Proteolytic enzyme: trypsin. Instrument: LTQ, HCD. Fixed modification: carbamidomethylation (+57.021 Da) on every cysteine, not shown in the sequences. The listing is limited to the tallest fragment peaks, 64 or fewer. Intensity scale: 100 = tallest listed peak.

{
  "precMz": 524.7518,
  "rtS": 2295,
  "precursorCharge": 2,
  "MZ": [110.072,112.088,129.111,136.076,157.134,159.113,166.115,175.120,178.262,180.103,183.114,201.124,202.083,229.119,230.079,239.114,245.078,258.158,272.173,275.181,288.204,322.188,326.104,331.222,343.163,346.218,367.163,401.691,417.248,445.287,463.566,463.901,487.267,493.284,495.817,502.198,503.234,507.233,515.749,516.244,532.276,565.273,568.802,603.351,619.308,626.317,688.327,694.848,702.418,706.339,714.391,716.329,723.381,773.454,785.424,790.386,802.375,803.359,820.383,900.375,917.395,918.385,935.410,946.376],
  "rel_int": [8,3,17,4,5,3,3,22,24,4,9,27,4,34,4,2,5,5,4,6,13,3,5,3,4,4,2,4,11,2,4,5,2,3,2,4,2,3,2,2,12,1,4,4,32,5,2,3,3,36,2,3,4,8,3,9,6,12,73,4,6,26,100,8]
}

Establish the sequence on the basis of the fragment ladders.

In neutral form, the 2+ precursor at m/z 524.7518 has a mass of 1047.489 Da.

y ions in order from the C-terminus, measured from water plus a proton (19.018):
y1 175.120: +156.102 = R
y2 288.204: +113.084 = L/I
y3 417.248: +129.044 = E
y4 532.276: +115.028 = D
y5 619.308: +87.032 = S
y6 706.339: +87.031 = S
y7 820.383: +114.044 = N
y8 935.410: +115.027 = D
Gap from the last y ion to MH+: 113.09 = L/I

The b ladder begins at 1.007 (a proton) and is read from the N-terminus:
b2 229.119: +228.112 = maybe D + L/I, or E + V, or M + P; order not shown
b3 343.163: +114.044 = N

The spectrum is assigned to IDNSSDELR, calculated mass 1047.483 Da. Caveat: nothing in these steps tells L from I.

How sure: 99%
Ion assignments: y(1) (175.120); y(2) (288.204); y(3) (417.248); y(4) (532.276); y(5) (619.308); y(6) (706.339); y(7) (820.383); y(8) (935.410); b(2) (229.119); b(3) (343.163); y(6)-H2O (688.327); y(7)-H2O (802.375); y(7)-NH3 (803.359); y(7)-H2O(2+) (401.691); y(8)-H2O (917.395); y(8)-NH3 (918.385); a(2) (201.124); prec-H2O(2+) (515.749); internal NS (202.083); internal DN (230.079); internal DE (245.078); imm R-NH3 (112.088)